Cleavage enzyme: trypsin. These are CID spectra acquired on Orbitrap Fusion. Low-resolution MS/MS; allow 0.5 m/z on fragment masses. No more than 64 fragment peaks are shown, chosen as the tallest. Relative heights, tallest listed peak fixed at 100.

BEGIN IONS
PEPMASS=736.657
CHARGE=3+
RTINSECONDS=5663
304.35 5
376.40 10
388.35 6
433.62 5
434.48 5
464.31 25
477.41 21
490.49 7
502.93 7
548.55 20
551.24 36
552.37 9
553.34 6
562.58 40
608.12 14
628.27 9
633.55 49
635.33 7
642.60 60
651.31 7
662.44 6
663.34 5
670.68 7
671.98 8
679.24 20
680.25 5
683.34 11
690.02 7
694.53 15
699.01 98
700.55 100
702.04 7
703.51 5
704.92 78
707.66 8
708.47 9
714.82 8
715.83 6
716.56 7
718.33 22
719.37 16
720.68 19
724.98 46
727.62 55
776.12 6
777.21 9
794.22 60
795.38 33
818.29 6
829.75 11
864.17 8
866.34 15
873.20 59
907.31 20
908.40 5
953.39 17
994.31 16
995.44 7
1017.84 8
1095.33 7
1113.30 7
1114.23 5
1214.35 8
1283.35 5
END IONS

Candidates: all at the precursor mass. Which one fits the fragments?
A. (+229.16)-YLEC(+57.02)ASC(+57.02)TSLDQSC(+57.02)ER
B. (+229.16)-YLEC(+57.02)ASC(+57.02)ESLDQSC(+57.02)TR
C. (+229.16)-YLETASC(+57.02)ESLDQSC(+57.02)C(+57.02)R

Option: A; peptide: (+229.16)-YLEC(+57.02)ASC(+57.02)TSLDQSC(+57.02)ER.

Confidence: very high, 99%
Identified fragments: {"464.31": "y3", "477.41": "b6++", "548.55": "y9++", "551.24": "y4", "552.37": "y4 iso1", "608.12": "b8++", "628.27": "y10++", "635.33": "b3", "651.31": "b9++", "671.98": "y11++", "679.24": "y5", "680.25": "y5 iso1", "699.01": "b10-H2O++", "777.21": "y6-NH3", "794.22": "y6", "829.75": "b12++", "866.34": "b5", "873.20": "b13++", "907.31": "y7", "953.39": "b6", "994.31": "y8", "995.44": "y8 iso1", "1113.30": "b7", "1114.23": "b7 iso1", "1214.35": "b8"}